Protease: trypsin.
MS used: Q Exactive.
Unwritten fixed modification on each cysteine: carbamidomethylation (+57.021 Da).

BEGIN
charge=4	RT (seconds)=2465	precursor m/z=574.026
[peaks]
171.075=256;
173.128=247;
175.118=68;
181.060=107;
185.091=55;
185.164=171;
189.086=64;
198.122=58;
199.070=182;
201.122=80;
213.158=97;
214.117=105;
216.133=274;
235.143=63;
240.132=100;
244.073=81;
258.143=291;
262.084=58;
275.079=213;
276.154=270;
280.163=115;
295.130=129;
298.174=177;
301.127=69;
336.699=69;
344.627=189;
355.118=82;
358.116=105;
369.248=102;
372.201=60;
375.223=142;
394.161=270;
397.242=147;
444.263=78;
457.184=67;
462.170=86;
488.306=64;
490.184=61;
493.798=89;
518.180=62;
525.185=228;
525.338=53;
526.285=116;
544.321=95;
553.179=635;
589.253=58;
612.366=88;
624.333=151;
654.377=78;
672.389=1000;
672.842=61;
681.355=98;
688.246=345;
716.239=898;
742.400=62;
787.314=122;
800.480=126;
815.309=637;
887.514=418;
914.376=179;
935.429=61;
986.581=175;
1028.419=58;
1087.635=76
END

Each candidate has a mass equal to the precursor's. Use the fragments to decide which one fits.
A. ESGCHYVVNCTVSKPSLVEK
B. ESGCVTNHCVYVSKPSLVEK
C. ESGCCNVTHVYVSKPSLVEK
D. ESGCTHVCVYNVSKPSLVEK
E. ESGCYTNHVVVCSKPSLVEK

A, sequence ESGCHYVVNCTVSKPSLVEK. Matched b and y ion counts: 14 for A, 10 for B, 10 for C, 10 for D and 8 for E.

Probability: 99%
Ion assignments: internal TV-CO (173.13) | internal PS (185.09) | internal LV-CO (185.16) | a2 (189.09) | internal SK-H2O (198.12) | b2-H2O (199.07) | internal TV (201.12) | internal LV (213.16) | internal VN (214.12) | internal SK (216.13) | internal CT-H2O (244.07) | y2-H2O (258.14) | internal CT (262.08) | internal NC (275.08) | y2 (276.15) | internal PSL-H2O (280.16) | internal PSL (298.17) | internal HY (301.13) | y6^2+ (336.70) | internal GCH (355.12) | y3 (375.22) | internal PSLV (397.24) | y8^2+ (444.26) | y4 (488.31) | y9^2+ (493.80) | internal GCHY (518.18) | internal PSLVE (526.29) | y10^2+ (544.32) | b5-H2O (553.18) | y11^2+ (624.33) | y6-H2O (654.38) | y6 (672.39) | y12-NH3^2+ (672.84) | y12^2+ (681.36) | b6-H2O (716.24) | y7 (800.48) | b7-H2O (815.31) | y8 (887.51) | b8-H2O (914.38) | y9 (986.58) | b9-H2O (1028.42) | y10 (1087.64)